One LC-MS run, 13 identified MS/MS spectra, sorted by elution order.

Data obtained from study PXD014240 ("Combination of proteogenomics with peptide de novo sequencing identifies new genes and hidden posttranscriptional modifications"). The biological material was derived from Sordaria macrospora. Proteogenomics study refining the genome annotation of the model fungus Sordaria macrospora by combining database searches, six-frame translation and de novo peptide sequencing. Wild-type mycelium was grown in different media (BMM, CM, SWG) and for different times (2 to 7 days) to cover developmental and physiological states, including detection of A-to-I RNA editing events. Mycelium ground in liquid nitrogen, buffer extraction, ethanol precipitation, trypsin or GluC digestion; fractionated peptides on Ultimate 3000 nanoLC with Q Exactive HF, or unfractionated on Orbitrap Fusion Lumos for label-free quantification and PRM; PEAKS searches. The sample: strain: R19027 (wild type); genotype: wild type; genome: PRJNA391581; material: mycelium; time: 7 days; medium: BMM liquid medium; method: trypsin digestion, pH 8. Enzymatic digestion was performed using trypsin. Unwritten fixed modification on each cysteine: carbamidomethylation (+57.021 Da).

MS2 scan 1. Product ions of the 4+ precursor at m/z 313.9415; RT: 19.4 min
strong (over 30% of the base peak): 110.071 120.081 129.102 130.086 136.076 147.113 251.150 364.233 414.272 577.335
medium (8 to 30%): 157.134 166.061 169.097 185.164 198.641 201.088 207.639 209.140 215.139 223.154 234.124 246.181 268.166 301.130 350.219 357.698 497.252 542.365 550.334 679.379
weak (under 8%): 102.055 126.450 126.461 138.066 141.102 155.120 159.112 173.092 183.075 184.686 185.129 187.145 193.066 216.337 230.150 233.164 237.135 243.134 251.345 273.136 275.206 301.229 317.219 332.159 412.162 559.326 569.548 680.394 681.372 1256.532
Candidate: IHVM(ox)ITKPAVK
Chance of being right: 0.99
Bond coverage: 9 of 10
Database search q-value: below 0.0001
Peak assignments: H immonium = 110.071, y1-H2O = 129.102, y1-NH3 = 130.086, y1 = 147.113, y3^2 = 159.112, y4^2 = 207.639, y6^3 = 215.139, a2 = 223.154, y2 = 246.181, b2 = 251.150, internal-PAV = 268.166, y3 = 317.219, b3 = 350.219, y4 = 414.272, b4 = 497.252, y5 = 542.365

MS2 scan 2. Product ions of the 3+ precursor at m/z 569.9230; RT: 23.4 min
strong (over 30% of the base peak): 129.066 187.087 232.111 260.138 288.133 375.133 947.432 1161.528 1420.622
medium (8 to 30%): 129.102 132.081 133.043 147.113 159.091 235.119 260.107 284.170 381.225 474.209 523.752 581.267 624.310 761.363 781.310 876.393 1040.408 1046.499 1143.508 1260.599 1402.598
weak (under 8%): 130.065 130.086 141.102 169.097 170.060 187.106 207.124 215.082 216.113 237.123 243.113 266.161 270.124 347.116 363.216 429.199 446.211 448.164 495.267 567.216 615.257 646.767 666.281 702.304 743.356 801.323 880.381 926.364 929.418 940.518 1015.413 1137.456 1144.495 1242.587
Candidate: TWCVDVADHENPHK
Chance of being right: 0.99
Bond coverage: 12 of 13
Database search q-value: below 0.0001
Peak assignments: y1-H2O = 129.102, y1-NH3 = 130.086, C(cam) immonium = 133.043, y1 = 147.113, W immonium = 159.091, internal-PH-CO = 207.124, internal-CV-CO = 232.111, internal-PH = 235.119, internal-CV = 260.107, a2 = 260.138, y2-H2O = 266.161, b2-H2O = 270.124, y2 = 284.170, b2 = 288.133, internal-WC = 347.116, y3-H2O = 363.216, internal-CVD = 375.133, y3 = 381.225, b3 = 448.164, y4 = 495.267, y9^2 = 523.752, y10^2 = 581.267, y5 = 624.310, y12-NH3^2 = 702.304, y6-H2O = 743.356, y6 = 761.363, y7 = 876.393, y8-H2O = 929.418, y8 = 947.432, y9 = 1046.499, y10-H2O = 1143.508, y10-NH3 = 1144.495, y10 = 1161.528, y11-H2O = 1242.587, y11 = 1260.599, y12 = 1420.622

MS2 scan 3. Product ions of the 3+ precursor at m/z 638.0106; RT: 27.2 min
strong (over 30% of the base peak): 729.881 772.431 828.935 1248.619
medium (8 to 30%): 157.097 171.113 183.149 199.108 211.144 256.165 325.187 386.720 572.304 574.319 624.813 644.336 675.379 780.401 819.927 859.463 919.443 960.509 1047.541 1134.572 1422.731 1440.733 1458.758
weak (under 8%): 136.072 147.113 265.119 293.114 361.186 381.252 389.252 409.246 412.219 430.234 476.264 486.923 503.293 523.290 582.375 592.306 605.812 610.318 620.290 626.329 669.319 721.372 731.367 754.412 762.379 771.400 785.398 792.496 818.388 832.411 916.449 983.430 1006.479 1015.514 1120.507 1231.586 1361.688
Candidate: VGVPTPINSSTSPTANGGKK
Chance of being right: 0.99
Bond coverage: 15 of 19
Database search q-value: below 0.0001
Peak assignments: y1 = 147.113, b2 = 157.097, internal-PT-CO = 171.113, internal-PI-CO = 183.149, internal-PT = 199.108, internal-PI = 211.144, b3 = 256.165, internal-PIN = 325.187, y8^2 = 386.720, y4 = 389.252, internal-PTPI = 409.246, internal-PINS = 412.219, y9^2 = 430.234, y5 = 503.293, internal-PTPIN = 523.290, internal-PTPINS = 610.318, y13^2 = 624.813, y7 = 675.379, y15-NH3^2 = 721.372, y15^2 = 729.881, y8-H2O = 754.412, y16-H2O^2 = 771.400, y8 = 772.431, y16^2 = 780.401, y17-H2O^2 = 819.927, y17^2 = 828.935, y9 = 859.463, y10 = 960.509, y11 = 1047.541, y12 = 1134.572, y13-NH3 = 1231.586, y13 = 1248.619, y14 = 1361.688, y15-H2O = 1440.733, y15 = 1458.758

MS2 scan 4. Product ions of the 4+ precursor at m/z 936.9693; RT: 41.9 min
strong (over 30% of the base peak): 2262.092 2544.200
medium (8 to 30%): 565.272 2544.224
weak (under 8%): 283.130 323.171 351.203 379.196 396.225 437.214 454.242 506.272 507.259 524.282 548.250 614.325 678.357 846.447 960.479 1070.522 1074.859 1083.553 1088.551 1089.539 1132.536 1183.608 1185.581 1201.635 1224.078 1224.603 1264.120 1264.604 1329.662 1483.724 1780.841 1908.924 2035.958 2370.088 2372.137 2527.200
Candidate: QPGLQPPQNQLPGQPQQQGQQQQQPESRPGLGDR
Chance of being right: 0.90
Bond coverage: 9 of 33
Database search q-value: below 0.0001
Peak assignments: internal-QPP = 323.171, b4-NH3 = 379.196, b4 = 396.225, internal-PPQN = 437.214, b5-H2O = 506.272, b5-NH3 = 507.259, b5 = 524.282, internal-PPQNQ = 565.272, y6 = 614.325, internal-PPQNQL = 678.357, b8 = 846.447, y10 = 1083.553, b10 = 1088.551, b11 = 1201.635, y17 = 1908.924, y20 = 2262.092, y21-H2O = 2372.137, y23-NH3 = 2527.200, y23 = 2544.224

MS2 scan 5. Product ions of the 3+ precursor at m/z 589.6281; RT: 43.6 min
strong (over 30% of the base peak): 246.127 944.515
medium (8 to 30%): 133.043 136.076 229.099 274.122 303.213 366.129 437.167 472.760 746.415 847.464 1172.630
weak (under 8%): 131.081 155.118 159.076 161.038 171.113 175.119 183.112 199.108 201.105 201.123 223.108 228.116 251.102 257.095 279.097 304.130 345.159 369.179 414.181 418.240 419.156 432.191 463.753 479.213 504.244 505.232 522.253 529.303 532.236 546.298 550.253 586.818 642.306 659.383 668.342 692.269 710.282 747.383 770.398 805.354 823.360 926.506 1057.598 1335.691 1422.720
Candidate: CIASYDLPTSLQDKR
Chance of being right: 0.99
Bond coverage: 13 of 14
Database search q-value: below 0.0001
Peak assignments: internal-AS-CO = 131.081, a1 = 133.043, Y immonium = 136.076, internal-AS = 159.076, internal-PT-CO = 171.113, y1 = 175.119, internal-SL-H2O = 183.112, internal-PT = 199.108, internal-SL = 201.123, internal-SY-CO = 223.108, a2 = 246.127, internal-SY = 251.102, b2 = 274.122, internal-YD = 279.097, y2 = 303.213, b3 = 345.159, internal-SYD = 366.129, b4-H2O = 414.181, y3 = 418.240, b4 = 432.191, internal-ASYD = 437.167, y8-H2O^2 = 463.753, y8^2 = 472.760, internal-SYDL = 479.213, y9^2 = 529.303, y4 = 546.298, y10^2 = 586.818, internal-PTSLQD = 642.306, y5 = 659.383, y11^2 = 668.342, b6-H2O = 692.269, b6 = 710.282, y6 = 746.415, y13^2 = 747.383, b7-H2O = 805.354, b7 = 823.360, y7 = 847.464, y8-H2O = 926.506, y8 = 944.515, y9 = 1057.598, y10 = 1172.630, y11 = 1335.691, y12 = 1422.720

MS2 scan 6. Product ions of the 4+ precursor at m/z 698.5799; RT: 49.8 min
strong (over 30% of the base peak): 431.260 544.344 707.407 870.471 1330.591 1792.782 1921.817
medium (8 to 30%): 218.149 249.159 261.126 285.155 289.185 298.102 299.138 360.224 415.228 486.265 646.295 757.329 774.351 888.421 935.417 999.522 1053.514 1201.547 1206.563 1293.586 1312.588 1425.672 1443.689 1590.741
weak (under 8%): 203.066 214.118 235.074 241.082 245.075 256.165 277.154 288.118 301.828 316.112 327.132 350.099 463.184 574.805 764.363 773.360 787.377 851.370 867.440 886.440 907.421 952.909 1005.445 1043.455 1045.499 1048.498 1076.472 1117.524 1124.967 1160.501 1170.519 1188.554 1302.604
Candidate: EGEEGDKKASEAVLM(ox)SDEYYIAAAAK
Chance of being right: 0.99
Bond coverage: 13 of 25
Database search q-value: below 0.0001
Peak assignments: internal-SD = 203.066, internal-AAA = 214.118, y2 = 218.149, internal-M(ox)S = 235.074, internal-DE = 245.075, internal-YI-CO = 249.159, internal-IAA = 256.165, internal-LM(ox) = 261.126, internal-YI = 277.154, internal-AAAA = 285.155, a3 = 288.118, y3 = 289.185, b3-H2O = 298.102, internal-YY-CO = 299.138, b3 = 316.112, internal-YY = 327.132, internal-M(ox)SD = 350.099, y4 = 360.224, y5 = 431.260, internal-LM(ox)SD = 463.184, y6 = 544.344, y7 = 707.407, y8 = 870.471, b18-NH3^2 = 952.909, y9 = 999.522, b11 = 1160.501, a13 = 1302.604, b13-H2O = 1312.588, b13 = 1330.591, b14-H2O = 1425.672, b14 = 1443.689, b15 = 1590.741, b17 = 1792.782, b18 = 1921.817
Probable co-eluting peptide: IFTGHTDYISALQCAPNGK (3+, m/z 698.35): y4 = 415.228, y5 = 486.265, y6 = 646.295, y7 = 774.351, b8 = 935.417, y10 = 1045.499

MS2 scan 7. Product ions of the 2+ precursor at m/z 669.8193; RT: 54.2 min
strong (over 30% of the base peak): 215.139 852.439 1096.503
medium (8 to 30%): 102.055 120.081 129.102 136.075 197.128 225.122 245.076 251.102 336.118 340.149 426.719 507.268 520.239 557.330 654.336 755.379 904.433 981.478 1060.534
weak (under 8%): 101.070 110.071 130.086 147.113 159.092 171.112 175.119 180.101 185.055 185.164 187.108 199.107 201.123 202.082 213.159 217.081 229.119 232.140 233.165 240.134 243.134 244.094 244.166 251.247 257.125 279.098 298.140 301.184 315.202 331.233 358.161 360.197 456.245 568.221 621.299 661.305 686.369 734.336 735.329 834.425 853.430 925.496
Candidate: EIDEPTFFQGR
Chance of being right: 0.99
Bond coverage: 9 of 10
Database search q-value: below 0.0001
Peak assignments: Q immonium = 101.070, a1 = 102.055, F immonium = 120.081, internal-PT-CO = 171.112, y1 = 175.119, internal-PT = 199.107, internal-ID-CO = 201.123, a2 = 215.139, internal-DE-CO = 217.081, b2-H2O = 225.122, internal-ID = 229.119, y2 = 232.140, b2 = 243.134, internal-DE = 245.076, b3-H2O = 340.149, b3 = 358.161, y3 = 360.197, y7^2 = 426.719, y4 = 507.268, internal-PTFFQ = 621.299, y5 = 654.336, prec-NH3^2 = 661.305, y6 = 755.379, y7-H2O = 834.425, y7 = 852.439, y8 = 981.478, y9 = 1096.503

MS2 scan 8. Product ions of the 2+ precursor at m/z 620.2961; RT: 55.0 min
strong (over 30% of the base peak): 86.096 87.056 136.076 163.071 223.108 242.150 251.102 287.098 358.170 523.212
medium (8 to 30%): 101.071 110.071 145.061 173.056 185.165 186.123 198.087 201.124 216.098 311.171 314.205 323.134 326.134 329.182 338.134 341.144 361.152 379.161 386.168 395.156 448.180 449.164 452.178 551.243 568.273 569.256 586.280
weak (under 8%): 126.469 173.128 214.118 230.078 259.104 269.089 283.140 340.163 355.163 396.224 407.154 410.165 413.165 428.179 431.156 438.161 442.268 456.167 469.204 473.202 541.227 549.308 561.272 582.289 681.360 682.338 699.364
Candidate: GDNVSLIQSYSG
Chance of being right: 0.99
Bond coverage: 9 of 11
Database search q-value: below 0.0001
Peak assignments: L/I immonium = 86.096, N immonium = 87.056, Q immonium = 101.071, Y immonium = 136.076, a2 = 145.061, y2 = 163.071, b2 = 173.056, internal-SL-CO = 173.128, internal-NV-CO = 186.123, internal-QS-H2O = 198.087, internal-SL = 201.124, internal-NV = 214.118, internal-QS = 216.098, internal-SY-CO = 223.108, internal-DN = 230.078, internal-IQ = 242.150, internal-SY = 251.102, a3 = 259.104, b3-H2O = 269.089, b3 = 287.098, internal-IQS-H2O = 311.171, internal-SLI = 314.205, y3 = 326.134, internal-IQS = 329.182, internal-SYS = 338.134, a4 = 358.170, internal-QSY-H2O = 361.152, internal-QSY = 379.161, b4 = 386.168, y4-H2O = 395.156, y4 = 413.165, internal-SLIQ = 442.268, b5-NH3 = 456.167, b5 = 473.202, y5-H2O = 523.212, y5 = 541.227, b6-H2O = 568.273, b6-NH3 = 569.256, b6 = 586.280, b7-H2O = 681.360, b7-NH3 = 682.338, b7 = 699.364

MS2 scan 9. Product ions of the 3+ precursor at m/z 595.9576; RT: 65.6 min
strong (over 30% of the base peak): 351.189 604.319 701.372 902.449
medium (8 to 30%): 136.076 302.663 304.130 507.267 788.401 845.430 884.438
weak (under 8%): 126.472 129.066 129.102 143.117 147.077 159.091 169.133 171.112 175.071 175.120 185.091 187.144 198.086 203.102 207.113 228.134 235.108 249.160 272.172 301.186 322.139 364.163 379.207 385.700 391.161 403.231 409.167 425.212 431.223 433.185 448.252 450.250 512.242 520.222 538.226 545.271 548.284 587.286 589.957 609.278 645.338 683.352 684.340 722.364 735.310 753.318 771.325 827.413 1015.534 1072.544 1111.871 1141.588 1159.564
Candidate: SSFSFASGLGGSPPGAGFR
Chance of being right: 0.99
Bond coverage: 15 of 18
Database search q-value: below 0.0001
Peak assignments: internal-GA = 129.066, internal-GL-CO = 143.117, a2 = 147.077, internal-GL = 171.112, b2 = 175.071, y1 = 175.120, internal-SP = 185.091, internal-SF-CO = 207.113, internal-GLG = 228.134, internal-SF = 235.108, y6^2 = 302.663, b3-H2O = 304.130, b3 = 322.139, y7^2 = 351.189, y3 = 379.207, y8-H2O^2 = 385.700, b4-H2O = 391.161, b4 = 409.167, y4 = 450.250, y5 = 507.267, b5-H2O = 538.226, y6-NH3 = 587.286, prec-H2O^3 = 589.957, y6 = 604.319, b6-H2O = 609.278, y7-NH3 = 684.340, y7 = 701.372, b8-H2O = 753.318, b8 = 771.325, y8 = 788.401, y9-H2O = 827.413, y9 = 845.430, y10-H2O = 884.438, y10 = 902.449, y11 = 1015.534, y12 = 1072.544, y13-H2O = 1141.588, y13 = 1159.564

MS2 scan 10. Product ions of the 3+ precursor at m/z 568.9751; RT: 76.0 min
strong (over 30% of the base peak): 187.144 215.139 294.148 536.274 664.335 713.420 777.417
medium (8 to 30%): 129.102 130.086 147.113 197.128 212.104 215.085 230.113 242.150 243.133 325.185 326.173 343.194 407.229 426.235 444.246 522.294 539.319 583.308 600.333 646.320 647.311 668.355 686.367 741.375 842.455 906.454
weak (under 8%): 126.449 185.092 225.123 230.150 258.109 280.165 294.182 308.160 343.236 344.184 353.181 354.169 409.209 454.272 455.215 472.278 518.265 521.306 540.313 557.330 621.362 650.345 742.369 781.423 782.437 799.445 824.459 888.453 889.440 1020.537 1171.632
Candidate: TIQTLELELQEIM(ox)K
Chance of being right: 0.99
Bond coverage: 12 of 13
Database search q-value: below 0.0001
Peak assignments: y1-H2O = 129.102, y1-NH3 = 130.086, y1 = 147.113, a2 = 187.144, b2-H2O = 197.128, internal-QT-H2O = 212.104, b2 = 215.139, internal-LE-H2O = 225.123, internal-QT = 230.113, y2-CH4SO = 230.150, internal-IQ = 242.150, internal-LE = 243.133, internal-QE = 258.109, y2 = 294.148, b3-H2O = 325.185, b3-NH3 = 326.173, b3 = 343.194, y3-CH4SO = 343.236, internal-TLE = 344.184, y3 = 407.229, b4-H2O = 426.235, b4 = 444.246, y4-CH4SO = 472.278, y4-H2O = 518.265, y4 = 536.274, b5-H2O = 539.319, b5 = 557.330, y5-CH4SO = 600.333, y5-H2O = 646.320, y5-NH3 = 647.311, y5 = 664.335, b6-H2O = 668.355, b6 = 686.367, y6-CH4SO = 713.420, y6 = 777.417, y7-H2O = 888.453, y7-NH3 = 889.440, y7 = 906.454

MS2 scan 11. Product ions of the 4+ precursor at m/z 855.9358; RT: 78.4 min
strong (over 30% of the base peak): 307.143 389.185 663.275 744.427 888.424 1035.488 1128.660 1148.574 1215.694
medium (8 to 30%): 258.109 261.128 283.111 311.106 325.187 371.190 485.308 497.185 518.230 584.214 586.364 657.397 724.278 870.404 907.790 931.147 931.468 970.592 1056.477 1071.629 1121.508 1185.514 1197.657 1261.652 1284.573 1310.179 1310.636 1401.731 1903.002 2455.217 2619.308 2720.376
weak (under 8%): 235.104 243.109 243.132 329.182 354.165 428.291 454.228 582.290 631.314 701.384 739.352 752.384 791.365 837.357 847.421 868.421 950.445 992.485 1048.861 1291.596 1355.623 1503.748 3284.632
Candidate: M(ox)IQELATYSIDTHSIVVNQLLFPKPGSDCK
Chance of being right: 0.90
Bond coverage: 13 of 29
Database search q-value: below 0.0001
Peak assignments: internal-NQ = 243.109, internal-EL = 243.132, internal-QE = 258.109, b2 = 261.128, y2 = 307.143, b3-CH4SO = 325.187, internal-IQE = 371.190, b3 = 389.185, b4-CH4SO = 454.228, b4 = 518.230, internal-PKPGSD = 582.290, b5 = 631.314, y6 = 663.275, y13^2 = 752.384, y7 = 791.365, y8-H2O = 870.404, y8 = 888.424, y9 = 1035.488, y10 = 1148.574, y11 = 1261.652, y13 = 1503.748, y22 = 2455.217

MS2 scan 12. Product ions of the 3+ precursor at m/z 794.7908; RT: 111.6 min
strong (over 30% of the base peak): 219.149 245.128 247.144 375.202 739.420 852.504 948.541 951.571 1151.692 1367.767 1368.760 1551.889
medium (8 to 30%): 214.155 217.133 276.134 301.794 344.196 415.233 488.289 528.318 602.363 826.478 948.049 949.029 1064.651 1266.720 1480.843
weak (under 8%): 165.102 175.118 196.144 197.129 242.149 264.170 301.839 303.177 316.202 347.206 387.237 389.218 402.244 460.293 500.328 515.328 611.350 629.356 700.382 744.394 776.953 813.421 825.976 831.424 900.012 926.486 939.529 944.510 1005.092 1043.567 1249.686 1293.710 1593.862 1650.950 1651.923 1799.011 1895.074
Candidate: VFQIPFVALTDSLVLHSIVQR
Chance of being right: 0.99
Bond coverage: 18 of 20
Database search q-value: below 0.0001
Peak assignments: y1 = 175.118, internal-QI-CO = 214.155, internal-PF-CO = 217.133, a2 = 219.149, internal-QI = 242.149, internal-PF = 245.128, b2 = 247.144, internal-FQ = 276.134, y2 = 303.177, internal-PFV = 344.196, a3 = 347.206, b3 = 375.202, internal-FQI = 389.218, y3 = 402.244, internal-PFVA = 415.233, a4 = 460.293, b4 = 488.289, y4 = 515.328, internal-PFVAL = 528.318, y5 = 602.363, y6 = 739.420, y15^2 = 825.976, y7 = 852.504, y17-NH3^2 = 939.529, y17^2 = 948.049, y8 = 951.571, y9 = 1064.651, y10 = 1151.692, y11-NH3 = 1249.686, y11 = 1266.720, y12 = 1367.767, y12 M+1 = 1368.760, y13 = 1480.843, y14 = 1551.889, y15 = 1650.950, y17 = 1895.074

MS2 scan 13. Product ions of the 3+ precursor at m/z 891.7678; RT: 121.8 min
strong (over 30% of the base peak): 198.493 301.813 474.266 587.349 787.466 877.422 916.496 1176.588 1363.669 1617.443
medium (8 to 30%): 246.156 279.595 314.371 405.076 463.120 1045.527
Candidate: GVFEGYGNVLGAFGEMEETVLEVAR
Chance of being right: 0.90
Bond coverage: 5 of 24
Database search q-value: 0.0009
Peak assignments: y2 = 246.156, y4 = 474.266, y5 = 587.349, y7 = 787.466, y10 = 1176.588